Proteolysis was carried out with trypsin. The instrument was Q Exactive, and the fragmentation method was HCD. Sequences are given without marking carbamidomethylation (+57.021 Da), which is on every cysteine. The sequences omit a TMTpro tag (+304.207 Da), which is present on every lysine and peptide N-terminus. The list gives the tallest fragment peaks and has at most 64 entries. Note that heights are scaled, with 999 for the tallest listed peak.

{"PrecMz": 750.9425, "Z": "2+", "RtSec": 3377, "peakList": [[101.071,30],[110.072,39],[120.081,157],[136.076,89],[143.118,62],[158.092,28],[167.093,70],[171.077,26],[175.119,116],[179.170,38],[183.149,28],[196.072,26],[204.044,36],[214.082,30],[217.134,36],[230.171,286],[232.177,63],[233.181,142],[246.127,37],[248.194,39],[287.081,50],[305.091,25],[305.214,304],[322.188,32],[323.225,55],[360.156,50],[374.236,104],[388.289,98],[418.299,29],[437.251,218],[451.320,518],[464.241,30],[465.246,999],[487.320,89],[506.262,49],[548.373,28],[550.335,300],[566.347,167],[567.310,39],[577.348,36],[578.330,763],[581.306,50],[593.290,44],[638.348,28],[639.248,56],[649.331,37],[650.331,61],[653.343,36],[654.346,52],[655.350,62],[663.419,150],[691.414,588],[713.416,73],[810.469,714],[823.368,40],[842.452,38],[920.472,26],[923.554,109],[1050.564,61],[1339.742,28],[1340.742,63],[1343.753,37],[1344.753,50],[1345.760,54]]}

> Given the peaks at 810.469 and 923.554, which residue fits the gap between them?
Observed difference: 113.085. Matching residue: leucine or isoleucine (L/I). Residue mass: 113.084.

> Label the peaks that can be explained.
| m/z | ion |
|---|---|
| 120.081 | immonium F |
| 305.214 | whole tag |
| 360.156 | PFD internal |
| 437.251 | a1 |
| 451.320 | y1 |
| 465.246 | b1 |
| 550.335 | a2 |
| 566.347 | y2 |
| 578.330 | b2 |
| 663.419 | a3 |
| 691.414 | b3 |
| 713.416 | y3 |
| 810.469 | y4 |
| 923.554 | y5 |
| 1050.564 | b6 |

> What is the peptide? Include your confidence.
CILPFDK
Match confidence: firm, 99%

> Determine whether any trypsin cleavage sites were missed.
No, none.

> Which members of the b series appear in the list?
b1, b2, b3 and b6.

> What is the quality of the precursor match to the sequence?
theoretical_mz=750.9406; error=+2.5 ppm.

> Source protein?
SRA stem-loop-interacting RNA-binding protein, mitochondrial (SLIRP, Q9GZT3), residues 48 to 54.